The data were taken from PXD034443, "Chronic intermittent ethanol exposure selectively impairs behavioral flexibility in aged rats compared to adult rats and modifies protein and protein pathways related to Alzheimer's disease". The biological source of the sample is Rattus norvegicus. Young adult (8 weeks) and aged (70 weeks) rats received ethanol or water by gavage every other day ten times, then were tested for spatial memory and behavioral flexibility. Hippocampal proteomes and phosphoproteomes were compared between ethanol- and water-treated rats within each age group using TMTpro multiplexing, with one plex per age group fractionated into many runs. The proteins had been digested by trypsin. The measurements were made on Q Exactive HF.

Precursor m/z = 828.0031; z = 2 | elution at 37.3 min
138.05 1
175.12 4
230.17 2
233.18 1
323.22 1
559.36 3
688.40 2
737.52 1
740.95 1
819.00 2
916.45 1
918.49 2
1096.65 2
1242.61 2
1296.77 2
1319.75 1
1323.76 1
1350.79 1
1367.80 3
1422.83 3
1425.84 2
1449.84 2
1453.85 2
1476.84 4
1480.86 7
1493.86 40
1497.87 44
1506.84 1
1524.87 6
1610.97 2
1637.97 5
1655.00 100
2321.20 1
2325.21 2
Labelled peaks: 175.12 [y1 +R], 559.36 [y5], 688.40 [y6 +E], 918.49 [y8 +TE], 737.52 [b1 +[+304.2071]-K[+304.2071]], 1096.65 [b4 +TEE], 1296.77 [b6 +VT], 1367.80 [b7 +A], 740.95 [b8^2 +L], 819.00 [parent-H2O^2], 1655.00 [parent]
Leading candidate: [+304.2071]-K[+304.2071]TEEVTALR
Estimated confidence: 0.90
Modifications: a TMTpro tag on the N-terminus and a TMTpro tag on K1; Molecular formula: C60[13C]14H129N15[15N]4O22; Monoisotopic mass: 1653.9911 Da; Mass error: +0.4 ppm; Matched intensity: 48%; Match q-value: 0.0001; Precursor neutral mass: 1653.992 Da; Order not shown by the fragments: T2-E3, V5-T6